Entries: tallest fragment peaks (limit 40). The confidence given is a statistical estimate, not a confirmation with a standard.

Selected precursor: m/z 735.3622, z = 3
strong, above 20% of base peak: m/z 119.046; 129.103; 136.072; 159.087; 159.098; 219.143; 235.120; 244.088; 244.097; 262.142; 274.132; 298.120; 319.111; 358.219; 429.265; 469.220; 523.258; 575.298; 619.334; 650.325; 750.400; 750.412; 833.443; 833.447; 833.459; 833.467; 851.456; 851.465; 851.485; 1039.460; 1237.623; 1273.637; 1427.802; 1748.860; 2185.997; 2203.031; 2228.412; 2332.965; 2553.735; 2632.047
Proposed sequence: HPSTLTLTWQDQYEELKD
Estimated probability: 90%
Modified residues: none
Elemental formula: C98H146N24O34
Monoisotopic mass: 2203.0433 Da
Precursor error: +9.7 ppm
Protein's organism: Homo sapiens
Neutral mass: 2203.065 Da
Residues the ladder does not order: H1-P2, S3-L7, W9-Q10, D11-L16, K17-D18
Assignments: 235.120 = b2, 262.142 = y2, 750.412 = b7, 833.447 = b8-H2O, 851.465 = b8, 1039.460 = y8

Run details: Species sampled: Homo sapiens. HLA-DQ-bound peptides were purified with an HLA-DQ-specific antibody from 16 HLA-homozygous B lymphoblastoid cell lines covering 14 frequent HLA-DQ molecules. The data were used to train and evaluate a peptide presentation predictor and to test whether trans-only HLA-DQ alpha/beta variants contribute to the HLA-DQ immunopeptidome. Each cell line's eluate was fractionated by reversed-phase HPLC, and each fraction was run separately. Sample conditions: run type: fraction series; strain: IHW09061; material: HLA-homozygous B lymphoblastoid cells; medium: RPMI with 15% fetal bovine serum and sodium pyruvate; extract: HLA-DQ-bound peptides (SPVL3 antibody affinity eluate); fraction: RP-HPLC fraction 22. The peptides under study were measured in the absence of a protease digestion step. MS instrument: TripleTOF 5600.